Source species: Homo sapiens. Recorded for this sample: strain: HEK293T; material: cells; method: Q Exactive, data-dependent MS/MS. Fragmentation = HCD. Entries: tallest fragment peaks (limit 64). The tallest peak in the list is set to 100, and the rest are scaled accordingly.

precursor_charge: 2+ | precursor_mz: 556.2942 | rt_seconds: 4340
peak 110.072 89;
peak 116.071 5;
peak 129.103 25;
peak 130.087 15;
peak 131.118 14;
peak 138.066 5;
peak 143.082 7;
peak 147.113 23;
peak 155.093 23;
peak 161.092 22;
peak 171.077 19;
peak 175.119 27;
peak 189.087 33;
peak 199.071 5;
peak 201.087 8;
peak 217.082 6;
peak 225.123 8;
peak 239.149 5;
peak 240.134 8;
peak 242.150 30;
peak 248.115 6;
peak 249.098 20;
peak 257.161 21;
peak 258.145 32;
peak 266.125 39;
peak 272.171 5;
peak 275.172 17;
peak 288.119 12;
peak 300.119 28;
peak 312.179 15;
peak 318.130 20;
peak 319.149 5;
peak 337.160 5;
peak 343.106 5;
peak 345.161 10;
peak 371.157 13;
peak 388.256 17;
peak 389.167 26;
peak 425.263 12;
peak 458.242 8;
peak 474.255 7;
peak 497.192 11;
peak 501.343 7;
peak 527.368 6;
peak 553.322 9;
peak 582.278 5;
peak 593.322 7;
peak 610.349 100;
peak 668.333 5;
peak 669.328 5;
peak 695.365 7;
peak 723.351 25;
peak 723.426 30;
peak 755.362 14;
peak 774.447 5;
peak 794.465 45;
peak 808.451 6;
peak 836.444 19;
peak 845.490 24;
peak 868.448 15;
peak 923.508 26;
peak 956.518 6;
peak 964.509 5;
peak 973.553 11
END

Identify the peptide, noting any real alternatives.
- TSEAIGQLHR (90%)

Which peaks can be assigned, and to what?
110.072 is Imm-H | 161.092 is a2 | 171.077 is b2-H2O | 175.119 is y1 | 189.087 is b2 | 199.071 is int. SE-H2O | 201.087 is int. EA | 217.082 is int. SE | 242.150 is int. QL | 288.119 is int. SEA | 300.119 is b3-H2O | 312.179 is y2 | 318.130 is b3 | 371.157 is b4-H2O | 389.167 is b4 | 425.263 is y3 | 553.322 is y4 | 593.322 is y5-NH3 | 610.349 is y5 | 669.328 is b7-H2O | 723.426 is y6 | 794.465 is y7 | 923.508 is y8
Another precursor seems to contribute: HQAC[+57.0215]LLLQK (2+), giving 147.113 is y1 | 266.125 is b2 | 275.172 is y2 | 337.160 is b3 | 388.256 is y3 | 497.192 is b4 | 501.343 is y4 | 836.444 is b7 | 845.490 is y7 | 964.509 is b8 | 973.553 is y8